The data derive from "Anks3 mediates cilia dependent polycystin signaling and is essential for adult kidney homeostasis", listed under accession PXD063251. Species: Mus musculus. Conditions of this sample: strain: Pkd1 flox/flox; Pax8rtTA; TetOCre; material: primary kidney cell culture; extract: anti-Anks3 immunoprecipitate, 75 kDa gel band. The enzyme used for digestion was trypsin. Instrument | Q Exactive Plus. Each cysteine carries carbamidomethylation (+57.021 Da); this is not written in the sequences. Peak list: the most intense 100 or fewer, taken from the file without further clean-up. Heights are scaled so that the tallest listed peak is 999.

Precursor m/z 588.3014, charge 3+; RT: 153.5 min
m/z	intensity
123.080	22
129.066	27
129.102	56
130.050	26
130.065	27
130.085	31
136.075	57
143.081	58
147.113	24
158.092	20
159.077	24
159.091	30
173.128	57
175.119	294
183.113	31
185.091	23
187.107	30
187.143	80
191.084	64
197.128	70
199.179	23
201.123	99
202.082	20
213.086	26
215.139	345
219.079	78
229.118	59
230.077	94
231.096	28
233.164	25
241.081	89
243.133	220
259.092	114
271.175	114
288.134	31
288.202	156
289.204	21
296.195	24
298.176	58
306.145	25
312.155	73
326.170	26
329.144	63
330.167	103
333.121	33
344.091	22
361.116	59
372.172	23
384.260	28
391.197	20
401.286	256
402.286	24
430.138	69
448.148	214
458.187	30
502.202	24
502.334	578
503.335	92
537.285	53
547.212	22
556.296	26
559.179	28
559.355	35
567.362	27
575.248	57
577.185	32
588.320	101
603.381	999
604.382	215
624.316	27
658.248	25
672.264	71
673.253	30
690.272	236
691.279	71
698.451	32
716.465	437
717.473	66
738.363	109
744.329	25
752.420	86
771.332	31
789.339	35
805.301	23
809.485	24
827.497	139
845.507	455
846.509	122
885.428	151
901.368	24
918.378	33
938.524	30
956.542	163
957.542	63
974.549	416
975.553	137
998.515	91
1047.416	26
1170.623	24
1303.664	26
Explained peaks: 175.119 (y1); 288.202 (y2); 401.286 (y3); 502.334 (y4); 603.381 (y5); 716.465 (y6); 845.507 (y7); 974.549 (y8); 243.133 (b2); 330.167 (b3); 575.248 (b5); 690.272 (b6); 789.339 (b7); 918.378 (b8); 158.092 (y1-NH3); 271.175 (y2-NH3); 384.260 (y3-NH3); 698.451 (y6-H2O); 827.497 (y7-H2O); 956.542 (y8-H2O); 1170.623 (y10-H2O); 312.155 (b3-H2O); 672.264 (b6-H2O); 673.253 (b6-NH3); 771.332 (b7-H2O); 215.139 (a2); 191.084 (internal SM-CO); 201.123 (internal VE-CO); 202.082 (internal ND-CO); 219.079 (internal SM); 229.118 (internal VE); 230.077 (internal ND); 231.096 (internal EE-CO); 241.081 (internal EE-H2O); 259.092 (internal EE); 329.144 (internal NDV); 333.121 (internal SMN); 361.116 (internal MND); 448.148 (internal SMND); 458.187 (internal NDVE); 289.204 (y2 M+1); 402.286 (y3 M+1); 503.335 (y4 M+1); 604.382 (y5 M+1); 691.279 (b6 M+1); 717.473 (y6 M+1); 846.509 (y7 M+1); 957.542 (y8-H2O M+1); 975.553 (y8 M+1)
Best match: LESMNDVEELTTLLR
Posterior probability: 99%
Modified residues: none
Theoretical neutral mass: 1761.8819 Da
Precursor mass error: +0.3 ppm
Matched intensity: 78%
Backbone bonds with an ion: 12 of 14
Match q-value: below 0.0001
Protein: Smoothelin (Smtn, Q921U8)
Organism: Mus musculus